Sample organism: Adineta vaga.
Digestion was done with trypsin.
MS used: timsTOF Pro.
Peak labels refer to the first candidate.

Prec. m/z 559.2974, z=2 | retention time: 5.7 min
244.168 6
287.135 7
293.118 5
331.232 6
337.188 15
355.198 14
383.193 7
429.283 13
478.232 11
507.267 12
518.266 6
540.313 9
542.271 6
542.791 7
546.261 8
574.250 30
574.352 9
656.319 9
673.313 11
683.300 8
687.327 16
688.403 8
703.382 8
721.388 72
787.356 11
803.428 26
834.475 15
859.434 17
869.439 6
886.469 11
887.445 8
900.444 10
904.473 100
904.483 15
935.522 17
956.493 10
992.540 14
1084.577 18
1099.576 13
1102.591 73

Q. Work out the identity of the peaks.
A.
331.232	y3
574.352	y5
688.403	y6
787.356	b7
803.428	y7
886.469	y8-H2O
887.445	y8-NH3
900.444	b8
904.473	y8

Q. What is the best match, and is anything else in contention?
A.
  NVTDNKDIAK (99%)